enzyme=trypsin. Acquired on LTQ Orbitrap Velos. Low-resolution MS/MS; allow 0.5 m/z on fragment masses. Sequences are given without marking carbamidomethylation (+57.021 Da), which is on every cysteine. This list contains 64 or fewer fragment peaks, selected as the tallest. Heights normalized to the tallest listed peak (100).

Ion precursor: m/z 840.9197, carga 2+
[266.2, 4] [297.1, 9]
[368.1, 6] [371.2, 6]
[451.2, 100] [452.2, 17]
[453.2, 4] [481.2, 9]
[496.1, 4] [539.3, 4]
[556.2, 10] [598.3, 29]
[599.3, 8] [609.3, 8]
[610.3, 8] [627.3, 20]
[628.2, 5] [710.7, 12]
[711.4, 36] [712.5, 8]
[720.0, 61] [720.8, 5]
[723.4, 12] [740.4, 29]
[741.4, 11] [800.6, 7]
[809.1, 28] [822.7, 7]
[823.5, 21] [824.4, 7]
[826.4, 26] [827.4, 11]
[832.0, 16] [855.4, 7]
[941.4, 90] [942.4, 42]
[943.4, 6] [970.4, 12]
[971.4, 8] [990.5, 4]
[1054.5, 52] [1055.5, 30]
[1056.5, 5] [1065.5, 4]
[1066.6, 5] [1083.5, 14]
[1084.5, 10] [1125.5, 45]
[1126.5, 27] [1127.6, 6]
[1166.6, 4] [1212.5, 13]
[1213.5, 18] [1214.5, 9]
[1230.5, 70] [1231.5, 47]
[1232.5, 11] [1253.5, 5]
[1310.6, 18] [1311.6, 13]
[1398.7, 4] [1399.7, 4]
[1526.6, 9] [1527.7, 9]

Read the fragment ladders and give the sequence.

The uncharged mass of the precursor at m/z 840.9197 (2+) is 1679.825 Da.

y series read C-terminus first; origin at water plus a proton (19.018):
y? 451.2: +432.2 = an unresolved gap
y? 598.3: +147.1 = a mass that would fit F, or M(+15.99)
y? 711.4: +113.1 = L/I
y? 826.4: +115.0 = D
y? 941.4: +115.0 = D
y? 1054.5: +113.1 = L/I
y? 1125.5: +71.0 = A
y? 1253.5: +128.0 = K/Q
y? 1310.6: +57.1 = G
Intact peptide (MH+) less the final y ion: 370.2 = an unresolved gap

The b ions, taken from the N-terminus, build up from a proton (1.007):
b? 371.2: +370.2 = an unresolved gap
b? 556.2: +185.0 = possibly A + N, or G + K/Q
b? 627.3: +71.1 = A
b? 740.4: +113.1 = L/I
b? 855.4: +115.0 = D
b? 970.4: +115.0 = D
b? 1083.5: +113.1 = L/I
b? 1230.5: +147.0 = a mass that would fit F, or M(+15.99)
b? 1398.7: +168.2 = possibly A + P
b? 1526.6: +127.9 = K/Q
Remainder from the last b ion to MH+ minus water: 136.2 = an unresolved gap

Result: {370.2}G(K/Q)ALDDL{147.0}{168.2}(K/Q){136.2}, incomplete where a mass is shown. Any L could be I.

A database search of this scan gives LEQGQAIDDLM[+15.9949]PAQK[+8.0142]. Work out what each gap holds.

LEQ weighs 370.185, for the gap of 370.2.
M[+15.9949] weighs 147.035, for the gap of 147.0.
PA weighs 168.090, for the gap of 168.2.
K[+8.0142] weighs 136.109, for the gap of 136.2.
Peptide mass: 1679.828 Da (calculated).

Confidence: 99%
Fragment annotation: y2-NH3 266.2; b3 371.2; y4 451.2; y4 M+1 452.2; b5-NH3 539.3; b5 556.2; y5 598.3; b6-H2O 609.3; b6-NH3 610.3; b6 627.3; b6 M+1 628.2; y6 711.4; y13^2 720.0; b7-NH3 723.4; b7 740.4; b7 M+1 741.4; y7 826.4; y7 M+1 827.4; parent-H2O^2 832.0; b8 855.4; y8 941.4; y8 M+1 942.4; b9 970.4; b9 M+1 971.4; y9 1054.5; y9 M+1 1055.5; b10-H2O 1065.5; b10-NH3 1066.6; b10 1083.5; b10 M+1 1084.5; y10 1125.5; y10 M+1 1126.5; b11-H2O 1212.5; b11-NH3 1213.5; b11-NH3 M+1 1214.5; b11 1230.5; b11 M+1 1231.5; y11 1253.5; y12 1310.6; y12 M+1 1311.6; b13 1398.7; b13 M+1 1399.7; b14 1526.6; b14 M+1 1527.7